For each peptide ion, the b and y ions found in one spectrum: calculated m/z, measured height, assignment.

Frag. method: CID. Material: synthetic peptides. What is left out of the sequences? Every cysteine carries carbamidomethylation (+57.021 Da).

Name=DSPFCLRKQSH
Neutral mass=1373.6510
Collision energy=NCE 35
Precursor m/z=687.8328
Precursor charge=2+
        MZ      Abund Annotation
   243.109          4        y_2
   300.119          1        b_3
   371.167          2        y_3
   438.705          1     b_7^2+
   447.187          3        b_4
   464.743          5     y_7^2+
   499.262          5        y_4
   502.753          2     b_8^2+
   538.277          5     y_8^2+
   566.782          5     b_9^2+
   586.803         62     y_9^2+
   607.218          5        b_5
   610.298         20    b_10^2+
   630.319        100    y_10^2+
   655.363         18        y_5
   720.302          2        b_6
   768.448          6        y_6
   876.403          5        b_7
   928.478          8        y_7
  1004.498          8        b_8
  1075.547          3        y_8
  1132.557          8        b_9
  1172.599          2        y_9
  1219.589          9       b_10

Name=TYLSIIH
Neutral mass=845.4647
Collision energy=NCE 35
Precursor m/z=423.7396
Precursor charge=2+
        MZ      Abund Annotation
   156.077          2        y_1
   265.118         45        b_2
   269.161          2        y_2
   373.216          1     y_6^2+
   378.202         11        b_3
   382.245          2        y_3
   465.234          1        b_4
   469.277         23        y_4
   582.361        100        y_5
   745.424          1        y_6

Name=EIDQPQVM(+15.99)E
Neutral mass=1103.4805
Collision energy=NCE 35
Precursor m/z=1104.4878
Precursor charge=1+
        MZ      Abund Annotation
   394.164          4        y_3
   486.219          1        b_4
   583.272          2        b_5
   619.276        100        y_5
   711.331          4        b_6
   747.334          7        y_6
   810.399         29        b_7
   862.361          6        y_7
   957.435         23        b_8

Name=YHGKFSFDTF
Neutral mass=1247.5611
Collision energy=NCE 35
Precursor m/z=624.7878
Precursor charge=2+
        MZ      Abund Annotation
   267.134         12        y_2
   301.130         76        b_2
   358.151          3        b_3
   382.161          1        y_3
   474.727          5     y_8^2+
   486.246          3        b_4
   491.725         20     b_8^2+
   529.229          6        y_4
   542.248         55     b_9^2+
   543.256         59     y_9^2+
   616.261         50        y_5
   633.314          2        b_5
   720.346          6        b_6
   763.330          3        y_6
   867.415         13        b_7
   891.425          3        y_7
   948.446        100        y_8
   982.442         23        b_8
  1083.489          3        b_9

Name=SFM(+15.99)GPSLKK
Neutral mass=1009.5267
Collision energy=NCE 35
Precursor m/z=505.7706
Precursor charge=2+
        MZ      Abund Annotation
   147.113          4        y_1
   235.108         20        b_2
   275.208          8        y_2
   382.143          9        b_3
   388.292          3        y_3
   388.720         77     y_7^2+
   439.165          5        b_4
   462.255         21     y_8^2+
   572.377         19        y_5
   623.249          2        b_6
   629.398        100        y_6
   736.333         10        b_7
   776.433         75        y_7
   864.428         10        b_8

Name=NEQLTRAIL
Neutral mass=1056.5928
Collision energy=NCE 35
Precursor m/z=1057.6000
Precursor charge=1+
        MZ      Abund Annotation
   372.151         12        b_3
   472.324          5        y_4
   485.235         10        b_4
   573.372          6        y_5
   586.283          3        b_5
   686.456          9        y_6
   742.384         52        b_6
   813.421         26        b_7
   814.515        100        y_7
   926.505         52        b_8
   943.557          9        y_8

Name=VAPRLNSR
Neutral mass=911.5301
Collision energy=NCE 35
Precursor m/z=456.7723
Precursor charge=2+
        MZ      Abund Annotation
   171.113         16        b_2
   175.119         33        y_1
   212.637          4     b_4^2+
   245.143          2     y_4^2+
   262.151          6        y_2
   323.193          4     y_5^2+
   326.200          2     b_6^2+
   371.720        100     y_6^2+
   376.194         12        y_3
   407.238         29     y_7^2+
   424.267         20        b_4
   489.278         35        y_4
   537.351          4        b_5
   651.394         10        b_6
   738.426         18        b_7
   742.432          4        y_6

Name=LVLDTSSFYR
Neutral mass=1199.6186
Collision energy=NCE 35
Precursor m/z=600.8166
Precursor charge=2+
        MZ      Abund Annotation
   213.160         23        b_2
   326.244          5        b_3
   330.161          2     y_5^2+
   338.182          5        y_2
   441.271          8        b_4
   485.251         18        y_3
   494.740         16     y_8^2+
   542.318         11        b_5
   544.275          3     y_9^2+
   572.283         15        y_4
   629.350          4        b_6
   659.315         18        y_5
   716.383          2        b_7
   760.362         19        y_6
   863.451          2        b_8
   875.389         33        y_7
   988.473        100        y_8
  1026.514          2        b_9
  1087.542          2        y_9

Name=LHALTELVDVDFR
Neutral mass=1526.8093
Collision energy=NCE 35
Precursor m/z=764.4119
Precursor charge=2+
        MZ      Abund Annotation
   251.150         36        b_2
   322.187         96        y_2
   435.271         19        b_4
   437.214         16        y_3
   536.283         41        y_4
   651.310         50        y_5
   665.362         25        b_6
   677.356          3    b_12^2+
   707.870         36    y_12^2+
   750.378         51        y_6
   778.446         31        b_7
   863.462         38        y_7
   877.514         45        b_8
   992.505         67        y_8
  1091.609         23       b_10
  1093.552         71        y_9
  1206.636         84       y_10
  1277.674        100       y_11
  1353.705          5       b_12

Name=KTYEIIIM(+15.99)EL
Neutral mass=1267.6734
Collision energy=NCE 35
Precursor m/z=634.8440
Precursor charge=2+
        MZ      Abund Annotation
   261.145         13        y_2
   318.174          4     b_5^2+
   393.213          4        b_3
   408.180         87        y_3
   504.775         17     b_8^2+
   521.264         87        y_4
   522.256         35        b_4
   569.297         65     b_9^2+
   747.432         17        y_6
   748.424        100        b_6
   861.508         78        b_7
  1008.543         43        b_8
  1137.586         13        b_9